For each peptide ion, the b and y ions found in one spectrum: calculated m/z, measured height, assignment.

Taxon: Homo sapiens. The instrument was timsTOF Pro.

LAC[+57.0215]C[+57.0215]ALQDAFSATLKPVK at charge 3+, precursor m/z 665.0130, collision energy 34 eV
343.234/100 (y3)
345.159/54 (b3)
471.329/55 (y4)
505.190/42 (b4)
531.321/64 (y10++)
576.227/30 (b5)
588.835/34 (y11++)
652.864/50 (y12++)
685.461/49 (y6)
689.311/37 (b6)
709.406/31 (y13++)
744.925/63 (y14++)
756.498/54 (y7)
817.370/40 (b7)
824.940/73 (y15++)
843.530/51 (y8)
904.955/47 (y16++)
932.396/6 (b8)
940.474/53 (y17++)
990.598/49 (y9)
1003.434/29 (b9)
1061.635/6 (y10)
1176.662/41 (y11)
1304.721/24 (y12)

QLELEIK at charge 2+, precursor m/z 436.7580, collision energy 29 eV
260.197/41 (y2)
389.239/57 (y3)
484.277/30 (b4)
502.324/100 (y4)
613.319/28 (b5)
631.366/43 (y5)
726.403/31 (b6)
744.450/53 (y6)

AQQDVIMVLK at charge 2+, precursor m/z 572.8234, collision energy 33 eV
328.162/17 (b3)
359.265/100 (y3)
490.306/23 (y4)
603.390/45 (y5)
702.458/22 (y6)
786.381/20 (b7)
817.485/26 (y7)
945.544/43 (y8)

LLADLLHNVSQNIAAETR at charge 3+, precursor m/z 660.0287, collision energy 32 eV
405.209/46 (y3)
413.239/53 (b4)
451.738/7 (y8++)
476.246/41 (y4)
526.324/47 (b5)
547.283/87 (y5)
602.838/83 (b11++)
660.367/77 (y6)
670.339/100 (y12++)
716.401/97 (b13++)
774.410/15 (y7)
776.466/36 (b7)
840.937/67 (y15++)
876.455/59 (y16++)
890.509/44 (b8)
902.469/17 (y8)
932.997/54 (y17++)
989.501/53 (y9)
989.578/56 (b9)
1202.612/53 (y11)
1318.711/41 (b12)

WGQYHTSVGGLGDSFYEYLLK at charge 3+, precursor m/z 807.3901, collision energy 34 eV
372.167/37 (b3)
535.230/19 (b4)
536.344/36 (y4)
593.786/52 (b11++)
617.803/51 (y10++)
665.387/73 (y5)
672.289/37 (b5)
674.345/56 (y11++)
679.810/70 (b13++)
773.337/26 (b6)
828.450/55 (y6)
975.519/26 (y7)
1016.458/27 (b9)
1062.551/28 (y8)
1073.480/100 (b10)
1080.987/71 (b19++)
1186.564/67 (b11)
1234.599/79 (y10)
1243.585/34 (b12)
1347.683/29 (y11)
1358.612/30 (b13)
1461.726/24 (y13)

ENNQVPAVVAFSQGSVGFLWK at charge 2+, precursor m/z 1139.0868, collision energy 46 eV
446.276/64 (y3)
486.194/34 (b4)
585.263/100 (b5)
650.366/7 (y5)
852.421/43 (b8)
893.488/43 (y8)
1022.527/25 (b10)
1326.684/48 (y12)
1425.753/41 (y13)

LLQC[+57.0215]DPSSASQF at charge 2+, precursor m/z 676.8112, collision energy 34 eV
355.234/100 (b3)
515.265/4 (b4)
539.246/58 (y5)
630.292/39 (b5)
723.331/47 (y7)
814.376/23 (b7)
901.408/26 (b8)
998.388/28 (y9)

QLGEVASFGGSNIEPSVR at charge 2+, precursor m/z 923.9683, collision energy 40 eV
428.214/100 (b4)
458.272/58 (y4)
527.282/43 (b5)
587.315/55 (y5)
598.320/54 (b6)
685.352/79 (b7)
700.399/24 (y6)
889.441/59 (b9)
901.474/43 (y8)
958.495/48 (y9)
1015.517/46 (y10)
1162.585/67 (y11)
1249.617/51 (y12)
1320.654/30 (y13)

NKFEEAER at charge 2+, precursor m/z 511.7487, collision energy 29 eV
243.145/18 (b2)
375.199/15 (y3)
390.214/23 (b3)
504.241/23 (y4)
519.256/11 (b4)
633.284/71 (y5)
780.352/100 (y6)
848.378/19 (b7)
908.447/12 (y7)

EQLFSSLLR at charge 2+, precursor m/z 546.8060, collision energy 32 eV
258.108/29 (b2)
371.193/29 (b3)
488.319/46 (y4)
518.261/26 (b4)
575.351/76 (y5)
722.420/100 (y6)
835.504/72 (y7)

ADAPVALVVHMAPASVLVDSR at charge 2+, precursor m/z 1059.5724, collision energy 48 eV
262.151/52 (y2)
377.178/19 (y3)
454.230/67 (b5)
525.267/40 (b6)
638.351/44 (b7)
737.419/32 (b8)
775.431/28 (y7)
836.488/45 (b9)
943.521/25 (y9)
973.547/54 (b10)
1014.558/12 (y10)
1104.587/52 (b11)
1145.598/100 (y11)
1282.657/25 (y12)
1381.726/39 (y13)

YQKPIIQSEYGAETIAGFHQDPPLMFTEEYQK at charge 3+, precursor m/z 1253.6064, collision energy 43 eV
420.224/73 (b3)
517.277/100 (b4)
1087.578/53 (b9)
1131.563/44 (b20++)
1189.077/80 (b21++)
1237.603/73 (b22++)
1255.089/48 (y22++)
1285.613/50 (y10)
1382.666/75 (y11)